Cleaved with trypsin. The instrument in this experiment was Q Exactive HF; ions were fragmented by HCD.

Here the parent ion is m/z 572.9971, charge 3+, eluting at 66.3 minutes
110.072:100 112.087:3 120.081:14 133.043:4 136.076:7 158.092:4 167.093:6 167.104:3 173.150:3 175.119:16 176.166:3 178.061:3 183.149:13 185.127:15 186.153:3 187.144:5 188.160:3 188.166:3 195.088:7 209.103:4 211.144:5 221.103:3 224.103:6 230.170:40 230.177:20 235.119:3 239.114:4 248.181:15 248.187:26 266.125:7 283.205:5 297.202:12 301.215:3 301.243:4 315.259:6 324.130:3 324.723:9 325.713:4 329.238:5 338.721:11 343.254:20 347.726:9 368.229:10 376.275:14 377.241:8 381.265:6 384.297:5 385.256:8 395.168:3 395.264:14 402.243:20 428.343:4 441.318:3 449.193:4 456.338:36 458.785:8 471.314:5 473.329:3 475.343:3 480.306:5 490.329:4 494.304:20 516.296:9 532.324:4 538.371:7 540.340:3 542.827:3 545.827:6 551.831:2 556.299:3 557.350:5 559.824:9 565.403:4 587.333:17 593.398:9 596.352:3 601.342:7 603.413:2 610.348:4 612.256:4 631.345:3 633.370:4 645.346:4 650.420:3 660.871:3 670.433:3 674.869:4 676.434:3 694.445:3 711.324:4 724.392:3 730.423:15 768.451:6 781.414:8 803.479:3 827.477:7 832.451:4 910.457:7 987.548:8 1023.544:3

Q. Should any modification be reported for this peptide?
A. Yes, as follows: a TMT 6/10/11-plex tag on the N-terminus.

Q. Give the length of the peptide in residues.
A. Peptide length = 13 residues.

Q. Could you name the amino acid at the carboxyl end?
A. R, that is, arginine.

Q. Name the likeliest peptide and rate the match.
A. [TMT6plex]-LLHTLEGHAMPIR, probability 99%

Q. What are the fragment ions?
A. imm. H at 110.07, imm. R-NH3 at 112.09, y1-NH3 at 158.09, y1 at 175.12, whole tag at 230.17, int(GHA) at 266.13, b3++ at 297.20, a1 at 315.26, int(EGH) at 324.13, b4-H2O++ at 338.72, b1 at 343.25, b4++ at 347.73, y3-NH3 at 368.23, y3 at 385.26, int(EGHA) at 395.17, b5-H2O++ at 395.26, a2 at 428.34, b2 at 456.34, y4 at 516.30, a3 at 565.40, y5 at 587.33, b3 at 593.40, b9++ at 601.34, b4-H2O at 676.43, b4 at 694.45, y6 at 724.39, y7 at 781.41, y8 at 910.46, y9 at 1023.54

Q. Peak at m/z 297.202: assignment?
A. That peak, m/z 297.202, is b3++: the first 3 residues (LLH), charge 2+.

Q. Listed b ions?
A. b1, b2, b3, b4 and b9.

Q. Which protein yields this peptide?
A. Superkiller complex protein 8 (SKIC8, Q9GZS3), residues 182 to 194.